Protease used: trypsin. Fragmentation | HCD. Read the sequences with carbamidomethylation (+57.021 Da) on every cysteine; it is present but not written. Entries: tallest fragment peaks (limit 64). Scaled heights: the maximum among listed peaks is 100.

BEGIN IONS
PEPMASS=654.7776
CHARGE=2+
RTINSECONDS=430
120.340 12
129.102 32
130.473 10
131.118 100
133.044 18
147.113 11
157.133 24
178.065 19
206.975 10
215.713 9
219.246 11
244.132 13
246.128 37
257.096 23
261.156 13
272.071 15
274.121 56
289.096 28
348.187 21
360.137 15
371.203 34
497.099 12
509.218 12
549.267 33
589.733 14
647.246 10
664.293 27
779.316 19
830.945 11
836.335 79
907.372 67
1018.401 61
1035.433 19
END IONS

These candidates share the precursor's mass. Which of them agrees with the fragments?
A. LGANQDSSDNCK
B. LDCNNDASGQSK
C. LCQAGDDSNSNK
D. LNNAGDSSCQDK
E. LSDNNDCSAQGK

Answer: C (LCQAGDDSNSNK). Matching the b and y ions to the spectrum gives 1 for A, 1 for B, 10 for C, 1 for D and 1 for E.

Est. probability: 0.99
Fragment ions:
129.102: y1-H2O
133.044: imm C(cam)
147.113: y1
244.132: y2-NH3
246.128: a2
261.156: y2
274.121: b2
289.096: CQ internal
348.187: y3
509.218: y10-H2O 2+
549.267: y5
664.293: y6
779.316: y7
836.335: y8
907.372: y9
1018.401: y10-NH3
1035.433: y10